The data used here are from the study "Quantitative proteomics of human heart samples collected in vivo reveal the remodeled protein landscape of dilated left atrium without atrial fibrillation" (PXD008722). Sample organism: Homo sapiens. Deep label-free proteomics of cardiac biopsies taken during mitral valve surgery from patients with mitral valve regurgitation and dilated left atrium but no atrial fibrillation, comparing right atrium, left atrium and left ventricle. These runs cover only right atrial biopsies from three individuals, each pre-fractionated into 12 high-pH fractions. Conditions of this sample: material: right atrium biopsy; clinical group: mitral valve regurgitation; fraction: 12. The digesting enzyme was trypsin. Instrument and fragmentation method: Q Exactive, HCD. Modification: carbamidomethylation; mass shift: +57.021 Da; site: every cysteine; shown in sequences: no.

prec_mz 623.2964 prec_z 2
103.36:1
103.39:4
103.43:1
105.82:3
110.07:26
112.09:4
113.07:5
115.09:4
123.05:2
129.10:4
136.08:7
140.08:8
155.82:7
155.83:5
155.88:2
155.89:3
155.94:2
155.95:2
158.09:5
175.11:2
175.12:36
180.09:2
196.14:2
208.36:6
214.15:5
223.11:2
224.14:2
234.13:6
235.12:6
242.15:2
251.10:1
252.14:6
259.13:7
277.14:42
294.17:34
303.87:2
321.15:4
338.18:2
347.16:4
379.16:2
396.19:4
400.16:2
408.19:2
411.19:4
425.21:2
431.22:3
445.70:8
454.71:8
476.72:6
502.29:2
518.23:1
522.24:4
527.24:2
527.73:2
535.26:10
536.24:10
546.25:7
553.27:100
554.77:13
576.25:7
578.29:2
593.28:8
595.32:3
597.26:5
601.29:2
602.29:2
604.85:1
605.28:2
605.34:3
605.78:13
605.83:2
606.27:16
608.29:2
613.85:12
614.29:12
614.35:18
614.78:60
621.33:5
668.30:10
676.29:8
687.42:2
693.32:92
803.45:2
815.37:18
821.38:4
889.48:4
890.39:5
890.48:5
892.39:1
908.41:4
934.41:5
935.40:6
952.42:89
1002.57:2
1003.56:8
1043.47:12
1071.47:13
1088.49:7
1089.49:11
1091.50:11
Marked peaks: 175.12: y1 +R | 338.18: y2 +Y | 425.21: y3 +S | 553.27: y4 +Q | 277.14: y4^2+ | 668.30: y5 +D | 815.37: y6 +F | 408.19: y6^2+ | 952.42: y7 +H | 476.72: y7^2+ | 554.77: y8^2+ +R | 294.17: b2 +HR | 431.22: b3 +H | 578.29: b4 +F | 693.32: b5 +D | 347.16: b5^2+ | 821.38: b6 +Q | 411.19: b6^2+ | 908.41: b7 +S | 454.71: b7^2+ | 1071.47: b8 +Y | 536.24: b8^2+ | 158.09: y1-NH3 | 321.15: y2-NH3 | 535.26: y4-H2O | 934.41: y7-H2O | 935.40: y7-NH3 | 1091.50: y8-NH3 | 546.25: y8-NH3^2+ | 676.29: b5-NH3 | 890.39: b7-H2O | 445.70: b7-H2O^2+ | 527.24: b8-H2O^2+ | 527.73: b8-NH3^2+ | 1043.47: a8 | 614.29: p-H2O^2+ | 614.78: p-NH3^2+ | 223.11: int(SY-CO) | 251.10: int(SY) | 379.16: int(QSY) | 400.16: int(HFD) | 110.07: imm H | 112.09: imm R-NH3 | 136.08: imm Y
Candidate: HRHFDQSYR
Probability: 0.99
Alternative assignments: none in contention
Modified residues: none
Monoisotopic mass: 1244.5799 Da
Precursor error: -1.3 ppm
Bonds covered: 8 of 8
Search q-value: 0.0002
Source protein: Myomesin-2 (MYOM2, P54296)
Residues: 13-21
Organism: Homo sapiens
Observed mass: 1244.578 Da
Stretches of unproven order: none